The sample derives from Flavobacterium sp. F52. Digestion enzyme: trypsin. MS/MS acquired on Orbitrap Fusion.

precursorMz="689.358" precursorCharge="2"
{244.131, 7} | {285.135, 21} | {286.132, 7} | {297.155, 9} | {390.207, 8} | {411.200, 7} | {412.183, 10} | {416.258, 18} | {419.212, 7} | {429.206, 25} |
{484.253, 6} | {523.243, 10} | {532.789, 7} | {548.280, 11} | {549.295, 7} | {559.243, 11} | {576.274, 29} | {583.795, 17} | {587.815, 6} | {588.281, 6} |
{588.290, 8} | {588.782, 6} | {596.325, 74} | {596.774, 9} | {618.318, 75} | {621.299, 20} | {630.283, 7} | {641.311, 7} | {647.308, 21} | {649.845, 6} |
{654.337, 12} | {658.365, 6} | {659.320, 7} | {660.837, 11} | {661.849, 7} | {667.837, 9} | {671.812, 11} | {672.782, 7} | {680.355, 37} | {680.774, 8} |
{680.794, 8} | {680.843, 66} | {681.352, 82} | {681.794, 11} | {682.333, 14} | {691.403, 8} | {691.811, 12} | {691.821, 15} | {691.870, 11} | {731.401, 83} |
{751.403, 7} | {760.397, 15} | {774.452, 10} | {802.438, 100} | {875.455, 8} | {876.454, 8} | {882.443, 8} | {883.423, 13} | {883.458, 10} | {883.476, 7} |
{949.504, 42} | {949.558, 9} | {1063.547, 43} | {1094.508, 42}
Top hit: ADKNFALSDQIR (prob. 99%)
Mods: none; Elemental formula: C59H96N18O20; Calculated mass: 1376.7048 Da; Explained intensity: 57%; Residues whose order the peaks leave open: A1-D2, S8-D9, Q10-R12
Interpreted peaks:
* 297.16 = b3-H2O+
* 411.20 = b4-H2O+
* 412.18 = b4-NH3+
* 416.26 = y3+
* 429.21 = b4+
* 548.28 = a5+
* 559.24 = b5-NH3+
* 576.27 = b5+
* 587.82 = y10-NH3++
* 596.33 = y10++
* 618.32 = y5+
* 630.28 = b6-NH3+
* 647.31 = b6+
* 680.36 = precursor-H2O++
* 680.84 = precursor-NH3++
* 731.40 = y6+
* 760.40 = b7+
* 802.44 = y7+
* 949.50 = y8+
* 1063.55 = y9+